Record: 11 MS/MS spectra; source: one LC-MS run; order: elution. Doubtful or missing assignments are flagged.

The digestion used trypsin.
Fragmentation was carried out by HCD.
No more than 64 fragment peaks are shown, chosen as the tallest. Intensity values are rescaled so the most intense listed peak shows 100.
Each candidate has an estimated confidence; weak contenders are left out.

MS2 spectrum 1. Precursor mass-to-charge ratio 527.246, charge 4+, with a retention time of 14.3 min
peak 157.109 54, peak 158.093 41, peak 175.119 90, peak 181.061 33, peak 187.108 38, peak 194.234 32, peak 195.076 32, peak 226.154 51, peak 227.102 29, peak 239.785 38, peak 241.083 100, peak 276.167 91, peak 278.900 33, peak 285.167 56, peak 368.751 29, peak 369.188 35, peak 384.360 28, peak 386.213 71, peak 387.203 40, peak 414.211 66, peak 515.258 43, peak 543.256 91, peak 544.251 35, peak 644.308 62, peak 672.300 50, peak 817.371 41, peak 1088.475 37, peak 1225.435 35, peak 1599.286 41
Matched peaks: nothing assigned
Assignment: no peptide assigned

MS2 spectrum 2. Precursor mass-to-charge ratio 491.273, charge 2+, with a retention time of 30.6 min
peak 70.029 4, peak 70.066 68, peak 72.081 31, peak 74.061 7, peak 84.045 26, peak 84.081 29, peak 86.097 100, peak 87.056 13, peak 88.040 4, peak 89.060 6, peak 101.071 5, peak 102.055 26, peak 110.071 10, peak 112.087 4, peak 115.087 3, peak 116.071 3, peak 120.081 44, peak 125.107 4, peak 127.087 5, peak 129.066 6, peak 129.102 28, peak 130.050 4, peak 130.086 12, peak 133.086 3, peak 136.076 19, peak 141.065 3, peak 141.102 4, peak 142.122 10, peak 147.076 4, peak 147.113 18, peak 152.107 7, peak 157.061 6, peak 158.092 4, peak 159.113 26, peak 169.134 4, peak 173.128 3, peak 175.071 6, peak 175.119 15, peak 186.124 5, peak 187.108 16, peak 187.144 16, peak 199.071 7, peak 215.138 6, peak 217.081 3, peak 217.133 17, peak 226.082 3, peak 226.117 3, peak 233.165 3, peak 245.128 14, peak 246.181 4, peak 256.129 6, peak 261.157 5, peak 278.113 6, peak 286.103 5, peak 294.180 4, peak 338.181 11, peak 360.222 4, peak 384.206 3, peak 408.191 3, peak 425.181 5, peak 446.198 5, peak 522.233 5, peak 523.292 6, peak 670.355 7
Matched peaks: {"imm. L/I": 86.10, "imm. P": 70.07, "imm. F": 120.08, "imm. V": 72.08, "imm. K-NH3": 84.08, "y(1)-H2O": 129.10, "imm. Y": 136.08, "y(1)": 147.11, "internal PF-CO": 217.13, "a(2)": 187.14, "internal PF": 245.13, "imm. N": 87.06, "y(1)-NH3": 130.09, "imm. T": 74.06, "y(5)": 670.36, "b(2)": 215.14, "internal YN": 278.11, "y(4)": 523.29, "internal FYN": 425.18, "internal PFYN": 522.23, "y(3)": 360.22, "y(2)": 246.18, "b(3)-H2O": 294.18, "y(6)^2": 384.21, "internal PFY": 408.19}
Assignment: LTPFYNVK
P(correct): 90%
Close rivals: -
Modified residues: none
Matched intensity: 63%
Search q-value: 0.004
Stretches of unproven order: L1-T2

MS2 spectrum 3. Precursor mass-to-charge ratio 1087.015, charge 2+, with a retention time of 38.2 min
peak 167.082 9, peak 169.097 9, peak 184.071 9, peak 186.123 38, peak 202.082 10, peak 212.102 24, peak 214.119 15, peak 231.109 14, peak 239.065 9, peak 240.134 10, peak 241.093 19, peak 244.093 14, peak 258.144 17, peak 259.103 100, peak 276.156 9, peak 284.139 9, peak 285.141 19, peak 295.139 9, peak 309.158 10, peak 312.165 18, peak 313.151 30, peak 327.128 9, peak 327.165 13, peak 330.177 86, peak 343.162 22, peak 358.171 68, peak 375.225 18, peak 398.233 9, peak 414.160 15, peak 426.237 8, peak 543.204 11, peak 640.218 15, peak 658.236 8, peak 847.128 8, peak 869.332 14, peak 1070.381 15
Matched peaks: nothing assigned
Assignment: unidentified

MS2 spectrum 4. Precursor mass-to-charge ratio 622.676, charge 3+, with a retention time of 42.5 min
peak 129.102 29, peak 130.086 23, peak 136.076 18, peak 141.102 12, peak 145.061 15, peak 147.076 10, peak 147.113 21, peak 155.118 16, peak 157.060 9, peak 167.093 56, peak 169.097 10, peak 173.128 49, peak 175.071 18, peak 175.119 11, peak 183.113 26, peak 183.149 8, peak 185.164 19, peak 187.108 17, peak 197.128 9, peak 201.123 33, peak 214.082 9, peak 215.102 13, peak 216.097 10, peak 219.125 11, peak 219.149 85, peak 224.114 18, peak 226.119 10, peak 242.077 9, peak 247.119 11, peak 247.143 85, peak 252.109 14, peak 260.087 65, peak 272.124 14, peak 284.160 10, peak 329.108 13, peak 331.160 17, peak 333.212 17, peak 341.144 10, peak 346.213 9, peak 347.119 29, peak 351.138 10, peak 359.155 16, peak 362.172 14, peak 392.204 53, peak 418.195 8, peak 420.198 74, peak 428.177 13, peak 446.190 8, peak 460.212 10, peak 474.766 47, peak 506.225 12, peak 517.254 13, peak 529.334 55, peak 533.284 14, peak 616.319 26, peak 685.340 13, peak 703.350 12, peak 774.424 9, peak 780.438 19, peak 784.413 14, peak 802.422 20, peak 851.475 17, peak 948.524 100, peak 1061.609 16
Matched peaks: nothing assigned
Assignment: unknown

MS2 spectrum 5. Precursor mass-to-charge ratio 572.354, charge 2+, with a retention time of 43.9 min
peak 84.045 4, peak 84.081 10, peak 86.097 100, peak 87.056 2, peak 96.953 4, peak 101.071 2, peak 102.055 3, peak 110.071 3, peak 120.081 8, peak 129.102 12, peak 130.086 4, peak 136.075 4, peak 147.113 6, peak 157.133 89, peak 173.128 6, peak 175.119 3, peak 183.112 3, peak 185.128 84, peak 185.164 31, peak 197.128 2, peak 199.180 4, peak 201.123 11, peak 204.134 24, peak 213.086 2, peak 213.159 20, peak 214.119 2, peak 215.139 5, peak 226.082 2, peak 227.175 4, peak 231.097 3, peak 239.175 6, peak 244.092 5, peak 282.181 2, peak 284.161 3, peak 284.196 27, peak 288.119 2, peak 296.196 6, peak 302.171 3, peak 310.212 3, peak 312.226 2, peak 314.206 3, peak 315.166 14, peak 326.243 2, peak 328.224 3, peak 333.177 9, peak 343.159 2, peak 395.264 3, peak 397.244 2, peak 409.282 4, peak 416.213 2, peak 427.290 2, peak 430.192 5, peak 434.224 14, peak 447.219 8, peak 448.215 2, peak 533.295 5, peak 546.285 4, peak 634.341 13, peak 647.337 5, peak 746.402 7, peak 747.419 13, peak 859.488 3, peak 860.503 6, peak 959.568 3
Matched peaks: nothing assigned
Assignment: unassigned
Some peaks fit a peptide that may have been co-isolated: AIVIVTVNEGK/2 at m/z 571.84, with y(1) 147.11, b(2) 185.13, y(2) 204.13, b(3) 284.20, y(3) 333.18, y(4) 447.22, y(5) 546.29, y(6) 647.34, y(7) 746.40, y(8) 859.49

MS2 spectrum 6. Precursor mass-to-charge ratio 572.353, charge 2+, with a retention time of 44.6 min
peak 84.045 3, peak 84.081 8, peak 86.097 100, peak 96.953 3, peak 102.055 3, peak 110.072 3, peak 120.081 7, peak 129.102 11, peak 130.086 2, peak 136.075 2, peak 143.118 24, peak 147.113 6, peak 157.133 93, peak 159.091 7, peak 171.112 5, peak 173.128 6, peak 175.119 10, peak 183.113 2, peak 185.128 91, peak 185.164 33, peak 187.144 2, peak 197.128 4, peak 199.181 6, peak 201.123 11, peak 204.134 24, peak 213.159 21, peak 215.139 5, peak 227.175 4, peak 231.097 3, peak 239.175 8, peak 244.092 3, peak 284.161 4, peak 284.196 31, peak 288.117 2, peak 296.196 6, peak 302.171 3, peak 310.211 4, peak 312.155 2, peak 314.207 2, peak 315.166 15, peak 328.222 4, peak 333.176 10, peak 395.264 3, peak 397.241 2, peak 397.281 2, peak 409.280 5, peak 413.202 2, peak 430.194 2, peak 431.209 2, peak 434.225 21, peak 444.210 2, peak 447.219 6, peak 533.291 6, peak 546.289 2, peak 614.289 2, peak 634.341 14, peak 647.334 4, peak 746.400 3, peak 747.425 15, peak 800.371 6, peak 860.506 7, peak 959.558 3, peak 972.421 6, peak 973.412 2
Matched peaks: nothing assigned
Assignment: unknown

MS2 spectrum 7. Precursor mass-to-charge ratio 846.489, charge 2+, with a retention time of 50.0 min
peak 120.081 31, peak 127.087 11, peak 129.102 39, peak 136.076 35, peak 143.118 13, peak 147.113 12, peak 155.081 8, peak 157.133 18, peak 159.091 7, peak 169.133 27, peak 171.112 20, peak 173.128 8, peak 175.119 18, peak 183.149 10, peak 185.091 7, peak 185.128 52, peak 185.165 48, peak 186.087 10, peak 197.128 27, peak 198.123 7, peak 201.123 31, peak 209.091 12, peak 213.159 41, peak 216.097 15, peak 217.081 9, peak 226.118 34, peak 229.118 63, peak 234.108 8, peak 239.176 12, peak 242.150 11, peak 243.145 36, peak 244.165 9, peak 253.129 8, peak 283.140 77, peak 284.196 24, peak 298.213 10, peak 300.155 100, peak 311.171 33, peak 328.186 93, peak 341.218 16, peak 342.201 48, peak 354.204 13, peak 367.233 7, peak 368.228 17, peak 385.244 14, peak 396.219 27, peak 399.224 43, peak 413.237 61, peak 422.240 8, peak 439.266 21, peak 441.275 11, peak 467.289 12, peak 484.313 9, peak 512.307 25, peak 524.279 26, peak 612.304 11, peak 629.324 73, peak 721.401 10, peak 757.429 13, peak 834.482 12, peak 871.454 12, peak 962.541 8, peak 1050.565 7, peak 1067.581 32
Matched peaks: nothing assigned
Assignment: not identified

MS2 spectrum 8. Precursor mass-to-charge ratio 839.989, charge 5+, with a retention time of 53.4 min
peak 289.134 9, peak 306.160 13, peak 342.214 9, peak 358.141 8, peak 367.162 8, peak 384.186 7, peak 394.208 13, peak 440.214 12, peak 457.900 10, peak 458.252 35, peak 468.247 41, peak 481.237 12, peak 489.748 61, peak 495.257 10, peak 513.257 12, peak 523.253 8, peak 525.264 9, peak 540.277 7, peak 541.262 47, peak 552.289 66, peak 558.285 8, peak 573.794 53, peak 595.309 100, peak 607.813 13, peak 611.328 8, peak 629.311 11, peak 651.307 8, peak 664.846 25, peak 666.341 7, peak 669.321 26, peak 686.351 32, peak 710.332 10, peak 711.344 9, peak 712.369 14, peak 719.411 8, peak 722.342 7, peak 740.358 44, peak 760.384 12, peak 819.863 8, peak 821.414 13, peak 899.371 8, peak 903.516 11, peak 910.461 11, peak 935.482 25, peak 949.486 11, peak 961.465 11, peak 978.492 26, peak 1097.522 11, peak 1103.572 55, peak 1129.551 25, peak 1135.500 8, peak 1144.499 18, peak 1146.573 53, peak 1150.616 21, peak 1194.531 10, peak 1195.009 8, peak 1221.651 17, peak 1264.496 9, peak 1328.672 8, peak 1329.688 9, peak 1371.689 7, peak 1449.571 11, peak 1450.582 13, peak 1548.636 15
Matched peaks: nothing assigned
Assignment: unknown

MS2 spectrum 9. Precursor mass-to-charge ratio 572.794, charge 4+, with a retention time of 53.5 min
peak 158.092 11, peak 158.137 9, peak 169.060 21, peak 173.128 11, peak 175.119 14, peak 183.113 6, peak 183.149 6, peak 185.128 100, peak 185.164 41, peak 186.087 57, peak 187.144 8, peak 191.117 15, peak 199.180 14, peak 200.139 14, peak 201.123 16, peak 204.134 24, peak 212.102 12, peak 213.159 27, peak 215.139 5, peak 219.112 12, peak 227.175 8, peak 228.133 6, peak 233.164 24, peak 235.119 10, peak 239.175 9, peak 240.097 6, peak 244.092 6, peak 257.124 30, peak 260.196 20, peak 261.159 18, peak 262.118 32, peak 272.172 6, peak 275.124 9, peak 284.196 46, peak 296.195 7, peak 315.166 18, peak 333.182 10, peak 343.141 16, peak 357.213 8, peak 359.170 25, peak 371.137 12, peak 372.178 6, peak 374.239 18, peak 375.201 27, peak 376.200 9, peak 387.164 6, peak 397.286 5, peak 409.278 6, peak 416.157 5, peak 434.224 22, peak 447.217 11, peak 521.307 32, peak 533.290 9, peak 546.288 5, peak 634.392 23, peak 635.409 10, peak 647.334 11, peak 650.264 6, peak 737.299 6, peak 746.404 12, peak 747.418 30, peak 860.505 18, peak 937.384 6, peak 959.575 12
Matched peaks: nothing assigned
Assignment: no peptide assigned

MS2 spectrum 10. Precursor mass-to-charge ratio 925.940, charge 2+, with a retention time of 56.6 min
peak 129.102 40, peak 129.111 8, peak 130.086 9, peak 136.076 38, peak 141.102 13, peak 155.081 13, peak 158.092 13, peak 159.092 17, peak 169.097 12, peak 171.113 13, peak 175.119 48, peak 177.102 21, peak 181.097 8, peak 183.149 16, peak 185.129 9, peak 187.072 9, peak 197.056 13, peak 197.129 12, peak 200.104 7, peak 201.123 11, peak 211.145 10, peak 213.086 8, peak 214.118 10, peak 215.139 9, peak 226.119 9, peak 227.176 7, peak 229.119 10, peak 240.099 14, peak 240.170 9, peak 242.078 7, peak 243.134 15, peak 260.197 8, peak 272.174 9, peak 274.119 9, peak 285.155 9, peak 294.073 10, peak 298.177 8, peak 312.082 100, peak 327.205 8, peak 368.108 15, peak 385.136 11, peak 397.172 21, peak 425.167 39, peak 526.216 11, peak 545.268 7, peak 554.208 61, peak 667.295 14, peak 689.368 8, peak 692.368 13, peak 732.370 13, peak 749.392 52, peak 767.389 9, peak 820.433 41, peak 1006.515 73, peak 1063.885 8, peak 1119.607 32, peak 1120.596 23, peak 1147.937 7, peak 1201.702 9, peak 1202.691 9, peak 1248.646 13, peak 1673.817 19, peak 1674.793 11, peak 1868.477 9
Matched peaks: nothing assigned
Assignment: no confident match

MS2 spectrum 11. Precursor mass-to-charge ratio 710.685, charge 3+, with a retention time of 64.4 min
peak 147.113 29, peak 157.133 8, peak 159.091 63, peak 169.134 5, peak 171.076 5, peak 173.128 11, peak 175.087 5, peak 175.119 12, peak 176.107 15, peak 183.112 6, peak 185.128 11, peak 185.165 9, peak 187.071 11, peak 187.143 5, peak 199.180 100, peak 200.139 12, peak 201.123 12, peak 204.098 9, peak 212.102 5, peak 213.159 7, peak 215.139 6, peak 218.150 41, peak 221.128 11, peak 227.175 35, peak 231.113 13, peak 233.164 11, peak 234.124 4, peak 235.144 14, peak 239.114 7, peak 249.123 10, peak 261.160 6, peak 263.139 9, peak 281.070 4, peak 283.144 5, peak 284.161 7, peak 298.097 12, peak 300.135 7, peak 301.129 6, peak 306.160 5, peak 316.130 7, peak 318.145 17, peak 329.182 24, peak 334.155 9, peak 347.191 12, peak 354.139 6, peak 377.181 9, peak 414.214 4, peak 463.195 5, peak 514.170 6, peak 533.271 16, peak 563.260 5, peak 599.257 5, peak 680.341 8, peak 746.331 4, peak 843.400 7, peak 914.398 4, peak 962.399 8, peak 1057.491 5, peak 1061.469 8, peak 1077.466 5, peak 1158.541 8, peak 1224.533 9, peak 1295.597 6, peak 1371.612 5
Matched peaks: nothing assigned
Assignment: no confident match